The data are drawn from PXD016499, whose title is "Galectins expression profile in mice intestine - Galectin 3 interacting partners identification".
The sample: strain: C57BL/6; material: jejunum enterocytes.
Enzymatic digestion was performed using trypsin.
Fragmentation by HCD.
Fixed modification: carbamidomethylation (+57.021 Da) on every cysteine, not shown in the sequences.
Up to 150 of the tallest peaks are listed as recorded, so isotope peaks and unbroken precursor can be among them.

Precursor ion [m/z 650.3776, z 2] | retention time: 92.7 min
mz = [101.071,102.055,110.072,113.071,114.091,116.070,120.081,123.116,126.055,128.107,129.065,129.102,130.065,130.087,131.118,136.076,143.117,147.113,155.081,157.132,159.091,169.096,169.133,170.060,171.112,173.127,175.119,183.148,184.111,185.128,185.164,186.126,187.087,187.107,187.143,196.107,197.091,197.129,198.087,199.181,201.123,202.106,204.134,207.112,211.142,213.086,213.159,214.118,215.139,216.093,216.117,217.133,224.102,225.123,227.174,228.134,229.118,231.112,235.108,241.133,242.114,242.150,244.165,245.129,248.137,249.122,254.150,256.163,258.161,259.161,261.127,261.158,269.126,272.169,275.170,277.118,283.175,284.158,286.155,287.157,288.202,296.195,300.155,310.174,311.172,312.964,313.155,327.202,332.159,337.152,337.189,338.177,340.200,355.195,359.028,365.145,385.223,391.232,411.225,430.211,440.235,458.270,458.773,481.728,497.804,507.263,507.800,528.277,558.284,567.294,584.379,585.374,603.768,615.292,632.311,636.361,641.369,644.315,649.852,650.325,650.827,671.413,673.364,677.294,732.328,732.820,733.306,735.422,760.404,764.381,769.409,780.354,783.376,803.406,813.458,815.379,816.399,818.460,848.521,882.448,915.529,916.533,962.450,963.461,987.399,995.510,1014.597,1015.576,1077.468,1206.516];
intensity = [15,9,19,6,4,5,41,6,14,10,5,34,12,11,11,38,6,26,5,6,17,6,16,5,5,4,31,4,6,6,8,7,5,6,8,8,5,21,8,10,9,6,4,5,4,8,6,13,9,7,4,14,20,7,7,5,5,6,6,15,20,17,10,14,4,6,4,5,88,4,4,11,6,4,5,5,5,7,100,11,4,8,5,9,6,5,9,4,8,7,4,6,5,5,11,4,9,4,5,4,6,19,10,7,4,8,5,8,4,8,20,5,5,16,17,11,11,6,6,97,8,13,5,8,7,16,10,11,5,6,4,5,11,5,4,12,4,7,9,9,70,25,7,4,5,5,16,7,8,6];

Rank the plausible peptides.
WVVPFSPVIQK 99%

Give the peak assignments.
b2+ = 286.155 | a2+ = 258.161 | y8+ = 915.529 | imm. F = 120.081 | y1-H2O+ = 129.102 | y1+ = 147.113 | y8+ M+1 = 916.533 | y5+ = 584.379 | y8++ = 458.270 | imm. W = 159.091 | y9+ = 1014.597 | imm. Q = 101.071 | y6+ = 671.413 | y1-NH3+ = 130.087 | b2+ M+1 = 287.157 | precursor-H2O++ = 641.369 | y8++ M+1 = 458.773 | b3+ = 385.223 | PFS internal = 332.159 | VVP internal = 296.195 | SPV internal = 284.158 | y2+ = 275.170 | y9++ = 507.800 | a2+ M+1 = 259.161 | y6-H2O++ = 327.202

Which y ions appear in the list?
y1, y2, y5, y6, y8 and y9.

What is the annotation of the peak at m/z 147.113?
It is y1+ at m/z 147.113: the last residue (K), charge 1+.

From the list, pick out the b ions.
b2 and b3.